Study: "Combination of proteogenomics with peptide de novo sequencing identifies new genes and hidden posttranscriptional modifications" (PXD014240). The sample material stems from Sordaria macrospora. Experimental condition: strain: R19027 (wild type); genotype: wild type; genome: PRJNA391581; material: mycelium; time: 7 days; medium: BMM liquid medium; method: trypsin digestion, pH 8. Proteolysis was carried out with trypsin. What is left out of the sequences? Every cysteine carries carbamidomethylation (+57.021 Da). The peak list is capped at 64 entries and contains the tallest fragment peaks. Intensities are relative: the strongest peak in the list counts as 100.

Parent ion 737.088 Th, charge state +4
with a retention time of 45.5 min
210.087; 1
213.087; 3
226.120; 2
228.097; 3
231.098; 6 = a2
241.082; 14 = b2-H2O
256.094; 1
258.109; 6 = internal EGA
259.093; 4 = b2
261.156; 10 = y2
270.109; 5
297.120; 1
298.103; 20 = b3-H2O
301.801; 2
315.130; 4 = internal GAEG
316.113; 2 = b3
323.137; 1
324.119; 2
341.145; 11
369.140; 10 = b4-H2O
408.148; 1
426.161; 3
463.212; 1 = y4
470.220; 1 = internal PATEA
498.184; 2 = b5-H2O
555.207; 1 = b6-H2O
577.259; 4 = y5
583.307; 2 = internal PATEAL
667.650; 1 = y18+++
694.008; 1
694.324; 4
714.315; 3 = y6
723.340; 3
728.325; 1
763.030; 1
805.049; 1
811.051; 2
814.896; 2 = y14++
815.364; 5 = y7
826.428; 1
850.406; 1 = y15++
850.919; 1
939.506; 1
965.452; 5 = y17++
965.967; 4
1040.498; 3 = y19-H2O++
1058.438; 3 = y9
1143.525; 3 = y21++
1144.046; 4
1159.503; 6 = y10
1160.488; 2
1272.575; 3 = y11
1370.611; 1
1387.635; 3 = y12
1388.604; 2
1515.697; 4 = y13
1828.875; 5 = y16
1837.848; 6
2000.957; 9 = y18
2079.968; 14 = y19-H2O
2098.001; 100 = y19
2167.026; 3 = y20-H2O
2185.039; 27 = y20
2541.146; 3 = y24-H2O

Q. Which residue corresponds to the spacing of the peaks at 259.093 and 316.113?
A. Difference 57.020, in line with glycine (G) (residue mass 57.021).

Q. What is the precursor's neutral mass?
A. A neutral mass of 2944.323 Da follows from (m/z − 1.00728) × 4.

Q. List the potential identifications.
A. EEGAEGSTSPATEALKDITNETHNSDNK
Est. probability: 99%
Also possible: none in contention

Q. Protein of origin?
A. RRM domain-containing protein (SMACR_04785, A0A8S9A4D6), residues 178 to 205.

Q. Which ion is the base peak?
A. That peak, m/z 2098.001, is y19: the last 19 residues (PATEALKDITNETHNSDNK), charge 1+.

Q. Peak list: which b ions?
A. b2 and b3.

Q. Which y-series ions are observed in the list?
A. y2, y4, y5, y6, y7, y9, y10, y11, y12, y13, y14, y15, y16, y17, y18, y19, y20 and y21.